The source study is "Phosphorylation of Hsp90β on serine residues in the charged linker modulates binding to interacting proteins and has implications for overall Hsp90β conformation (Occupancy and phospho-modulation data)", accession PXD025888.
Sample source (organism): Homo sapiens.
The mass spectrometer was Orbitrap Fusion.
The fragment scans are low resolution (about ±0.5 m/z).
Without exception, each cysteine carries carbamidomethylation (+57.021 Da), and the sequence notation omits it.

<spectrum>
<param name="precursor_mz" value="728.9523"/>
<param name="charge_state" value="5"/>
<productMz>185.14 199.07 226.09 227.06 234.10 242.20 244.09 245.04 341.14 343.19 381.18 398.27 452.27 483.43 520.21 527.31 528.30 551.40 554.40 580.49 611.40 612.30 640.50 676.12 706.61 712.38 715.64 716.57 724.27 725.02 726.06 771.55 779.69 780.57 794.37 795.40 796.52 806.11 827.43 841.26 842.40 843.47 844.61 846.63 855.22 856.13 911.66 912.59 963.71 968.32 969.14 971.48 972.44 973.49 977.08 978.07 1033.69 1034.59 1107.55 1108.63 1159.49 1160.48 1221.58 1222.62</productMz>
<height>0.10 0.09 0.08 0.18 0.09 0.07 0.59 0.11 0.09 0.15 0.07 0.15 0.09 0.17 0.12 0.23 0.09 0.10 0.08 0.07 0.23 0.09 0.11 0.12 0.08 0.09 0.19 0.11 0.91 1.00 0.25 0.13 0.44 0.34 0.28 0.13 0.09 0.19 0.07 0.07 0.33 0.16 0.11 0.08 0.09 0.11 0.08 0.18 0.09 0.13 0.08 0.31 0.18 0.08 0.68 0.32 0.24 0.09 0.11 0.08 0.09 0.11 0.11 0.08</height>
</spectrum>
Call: DQVAEK[Label:13C(6)15N(2)]DPTQHK[Label:13C(6)15N(2)]EDEGEIQPENK[Label:13C(6)15N(2)]EDSIENVR[Label:13C(6)15N(4)] (99%)
Theoretical neutral mass: 3639.7226 Da; Explained intensity: 51%; From protein: Shootin-1 (SHTN1, A0MZ66); Location: 594-624; Protein's organism: Homo sapiens; Measured neutral mass: 3639.725 Da
Assigned peaks:
mz,ion
185.14,y1
226.09,b2-H2O
227.06,b2-NH3
244.09,b2
343.19,b3
381.18,y3-NH3
398.27,y3
527.31,y4
528.30,y4 isotope
554.40,y9++
611.40,y10++
640.50,y5
724.27,y12++
794.37,b7
795.40,b7 isotope
841.26,y21+++
842.40,y7
843.47,y7 isotope
912.59,b16++
971.48,y8
972.44,y8 isotope
977.08,b17++
1033.69,b18++ or y26+++
1107.55,y9
1108.63,y9 isotope
1221.58,y10
1222.62,y10 isotope